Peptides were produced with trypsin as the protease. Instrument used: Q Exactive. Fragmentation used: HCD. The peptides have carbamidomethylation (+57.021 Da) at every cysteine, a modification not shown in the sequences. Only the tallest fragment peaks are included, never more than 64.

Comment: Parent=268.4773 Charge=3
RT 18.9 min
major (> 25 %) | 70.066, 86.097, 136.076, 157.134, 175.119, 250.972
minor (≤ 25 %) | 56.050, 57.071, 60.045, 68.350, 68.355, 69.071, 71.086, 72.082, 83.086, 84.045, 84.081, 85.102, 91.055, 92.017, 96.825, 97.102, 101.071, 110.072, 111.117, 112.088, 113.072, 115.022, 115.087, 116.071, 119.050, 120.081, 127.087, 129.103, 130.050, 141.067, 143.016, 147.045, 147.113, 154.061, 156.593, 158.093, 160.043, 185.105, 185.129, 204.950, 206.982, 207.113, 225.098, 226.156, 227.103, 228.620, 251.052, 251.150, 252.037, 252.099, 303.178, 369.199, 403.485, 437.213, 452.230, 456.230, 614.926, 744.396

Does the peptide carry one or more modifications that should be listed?
No, nothing to report.

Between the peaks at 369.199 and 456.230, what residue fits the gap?
Spacing 87.031 -> serine (S), residue mass 87.032.

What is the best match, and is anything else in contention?
#1 YALSGHR (prob. 85%)
#2 another sequence or form (prob. 15%)

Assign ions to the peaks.
imm(S): 60.045
imm(L/I): 86.097
imm(H): 110.072
imm(R-NH3): 112.088
imm(Y): 136.076
y2^2+: 156.593
y1-NH3: 158.093
y1: 175.119
y3^2+: 185.105
a2: 207.113
y4^2+: 228.620
y3: 369.199
y4: 456.230

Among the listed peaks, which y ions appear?
y1, y2, y3 and y4.